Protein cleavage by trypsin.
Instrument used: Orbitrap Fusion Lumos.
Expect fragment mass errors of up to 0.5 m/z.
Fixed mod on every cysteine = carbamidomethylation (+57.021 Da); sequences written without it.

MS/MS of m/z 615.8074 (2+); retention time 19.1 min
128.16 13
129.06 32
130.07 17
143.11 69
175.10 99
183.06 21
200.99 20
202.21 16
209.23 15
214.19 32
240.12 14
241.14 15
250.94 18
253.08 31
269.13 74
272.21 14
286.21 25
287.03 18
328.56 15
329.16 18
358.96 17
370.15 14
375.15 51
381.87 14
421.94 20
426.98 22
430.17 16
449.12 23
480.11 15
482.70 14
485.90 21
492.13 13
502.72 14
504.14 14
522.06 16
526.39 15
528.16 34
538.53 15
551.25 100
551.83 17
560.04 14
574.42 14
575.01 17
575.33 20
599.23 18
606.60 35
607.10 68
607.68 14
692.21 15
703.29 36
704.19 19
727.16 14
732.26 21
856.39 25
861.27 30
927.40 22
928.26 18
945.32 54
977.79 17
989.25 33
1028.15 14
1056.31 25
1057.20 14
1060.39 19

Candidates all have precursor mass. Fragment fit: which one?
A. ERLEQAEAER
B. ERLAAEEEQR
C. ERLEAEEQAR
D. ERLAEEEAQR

ERLEQAEAER, candidate A. Match counts for b and y ions: 14 for A, 6 for B, 8 for C and 7 for D.

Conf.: 99%
Identified fragments: 175.10 [y1] | 375.15 [y3] | 504.14 [y4] | 575.33 [y5] | 703.29 [y6] | 945.32 [y8] | 551.25 [y9(2+)] | 286.21 [b2] | 528.16 [b4] | 856.39 [b7] | 927.40 [b8] | 1056.31 [b9] | 269.13 [b2-17] | 607.10 [parent-18(2+)] | 704.19 [y6 13C] | 1057.20 [b9 13C]